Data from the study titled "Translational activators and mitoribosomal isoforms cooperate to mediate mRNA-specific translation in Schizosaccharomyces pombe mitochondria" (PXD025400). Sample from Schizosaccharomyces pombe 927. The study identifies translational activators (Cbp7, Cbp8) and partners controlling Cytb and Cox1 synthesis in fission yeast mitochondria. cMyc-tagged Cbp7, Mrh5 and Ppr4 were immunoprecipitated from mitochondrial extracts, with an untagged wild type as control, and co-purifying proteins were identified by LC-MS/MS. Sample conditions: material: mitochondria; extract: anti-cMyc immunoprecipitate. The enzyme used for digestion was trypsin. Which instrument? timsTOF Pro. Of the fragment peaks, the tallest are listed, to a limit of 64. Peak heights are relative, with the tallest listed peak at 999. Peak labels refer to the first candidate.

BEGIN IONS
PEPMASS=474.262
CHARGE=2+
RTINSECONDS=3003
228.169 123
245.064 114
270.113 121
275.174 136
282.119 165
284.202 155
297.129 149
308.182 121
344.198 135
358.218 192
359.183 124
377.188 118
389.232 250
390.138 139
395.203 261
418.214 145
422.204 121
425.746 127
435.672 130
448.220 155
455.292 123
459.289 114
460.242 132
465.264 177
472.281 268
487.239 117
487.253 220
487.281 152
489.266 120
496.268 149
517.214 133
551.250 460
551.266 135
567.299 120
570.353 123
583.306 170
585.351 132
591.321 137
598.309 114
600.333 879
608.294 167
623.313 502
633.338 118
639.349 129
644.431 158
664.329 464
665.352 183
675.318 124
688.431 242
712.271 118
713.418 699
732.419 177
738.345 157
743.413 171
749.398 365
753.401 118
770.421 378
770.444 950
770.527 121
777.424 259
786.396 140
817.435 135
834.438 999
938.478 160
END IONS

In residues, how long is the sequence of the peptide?
Residue count: 8.

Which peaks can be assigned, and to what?
275.174  y2
284.202  b3
422.204  y3
465.264  prec-18^2
487.253  y4-64
551.250  y4
600.333  y5-64
664.329  y5
713.418  y6-64
770.444  y7-64
777.424  y6
834.438  y7

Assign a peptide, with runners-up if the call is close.
- IGLLEM[Oxidation]QK 99%

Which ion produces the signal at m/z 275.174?
m/z 275.174 represents y2, namely the last 2 residues (QK), charge 1+.

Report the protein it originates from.
Glycerol-3-phosphate dehydrogenase [NAD(+)] 2 (gpd2, Q09845), residues 262 to 269.

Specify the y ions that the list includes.
y2, y3, y4, y5, y6 and y7.

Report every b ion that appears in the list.
b3.